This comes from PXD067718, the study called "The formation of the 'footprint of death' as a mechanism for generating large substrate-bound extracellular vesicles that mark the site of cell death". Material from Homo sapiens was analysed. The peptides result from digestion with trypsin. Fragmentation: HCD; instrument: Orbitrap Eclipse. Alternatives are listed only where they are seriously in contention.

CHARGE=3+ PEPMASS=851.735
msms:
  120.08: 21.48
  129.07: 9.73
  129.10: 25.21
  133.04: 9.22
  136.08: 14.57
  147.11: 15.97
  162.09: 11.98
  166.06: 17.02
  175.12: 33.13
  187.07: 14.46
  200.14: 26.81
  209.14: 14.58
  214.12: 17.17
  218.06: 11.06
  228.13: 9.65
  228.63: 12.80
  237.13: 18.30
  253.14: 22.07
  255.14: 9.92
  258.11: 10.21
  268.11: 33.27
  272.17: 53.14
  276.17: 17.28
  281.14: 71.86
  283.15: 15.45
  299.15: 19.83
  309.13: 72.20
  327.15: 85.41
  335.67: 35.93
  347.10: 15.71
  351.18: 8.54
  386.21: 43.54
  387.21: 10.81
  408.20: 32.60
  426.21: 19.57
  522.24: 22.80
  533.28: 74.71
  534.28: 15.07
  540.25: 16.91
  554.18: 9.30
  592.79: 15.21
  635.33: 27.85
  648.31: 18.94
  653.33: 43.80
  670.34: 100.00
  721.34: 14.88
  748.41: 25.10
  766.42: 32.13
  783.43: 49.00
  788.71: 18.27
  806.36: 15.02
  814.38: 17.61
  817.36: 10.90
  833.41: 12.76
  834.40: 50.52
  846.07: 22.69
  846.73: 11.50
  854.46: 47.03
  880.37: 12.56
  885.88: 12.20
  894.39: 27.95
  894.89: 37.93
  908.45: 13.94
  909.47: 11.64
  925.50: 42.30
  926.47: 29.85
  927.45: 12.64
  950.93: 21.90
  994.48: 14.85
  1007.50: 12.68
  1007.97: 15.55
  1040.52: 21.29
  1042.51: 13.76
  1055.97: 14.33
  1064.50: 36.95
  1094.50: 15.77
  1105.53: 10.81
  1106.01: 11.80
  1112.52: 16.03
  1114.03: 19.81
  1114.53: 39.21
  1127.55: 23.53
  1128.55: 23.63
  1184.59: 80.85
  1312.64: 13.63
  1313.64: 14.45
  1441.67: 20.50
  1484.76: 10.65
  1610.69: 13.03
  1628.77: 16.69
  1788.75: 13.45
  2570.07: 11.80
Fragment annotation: 175.12 y(1) +R | 272.17 y(2) +P | 386.21 y(3) +N | 533.28 y(4) +F | 670.34 y(5) +H | 335.67 y(5)++ | 783.43 y(6) +L | 854.46 y(7) +A | 925.50 y(8) +A | 1040.52 y(9) +D | 1127.55 y(10) +S | 1184.59 y(11) +G | 592.79 y(11)++ | 1312.64 y(12) +Q | 1441.67 y(13) +E | 721.34 y(13)++ | 814.38 y(15)++ +GE | 894.39 y(16)++ +C(+57.02) | 950.93 y(17)++ +L | 1064.50 y(19)++ +NL | 1114.03 y(20)++ +V | 327.15 b(2) +(+42.01)-FH | 426.21 b(3) +V | 540.25 b(4) +N | 653.33 b(5) +L | 766.42 b(6) +L | 926.47 b(7) +C(+57.02) | 1112.52 b(9) +GE | 885.88 b(16)++ | 255.14 y(2)-NH3 | 648.31 y(12)-NH3++ | 1055.97 y(19)-NH3++ | 1105.53 y(20)-NH3++ | 309.13 b(2)-H2O | 408.20 b(3)-H2O | 522.24 b(4)-H2O | 635.33 b(5)-H2O | 748.41 b(6)-H2O | 908.45 b(7)-H2O | 1094.50 b(9)-H2O | 1610.69 b(14)-H2O | 162.09 a(1) | 299.15 a(2) | 846.07 precursor-NH3+++ | 187.07 int GE | 200.14 int NL-CO | 209.14 int HV-CO | 214.12 int VN | 218.06 int C(+57.02)G | 228.13 int NL | 237.13 int HV | 347.10 int C(+57.02)GE | 120.08 F immonium | 133.04 C(cam) immonium | 894.89 y(16)++ 13C | 1114.53 y(20)++ 13C | 1128.55 y(10) 13C | 1313.64 y(12) 13C
Peptide: (+42.01)-FHVNLLC(+57.02)GEEQGSDAALHFNPR
Match probability: 0.85
Theoretical neutral mass: 2552.1867 Da; Share of listed intensity explained: 74%; Bond coverage: 19 of 21; Taxon: Homo sapiens; Order not shown by the fragments: F1-H2, G8-E9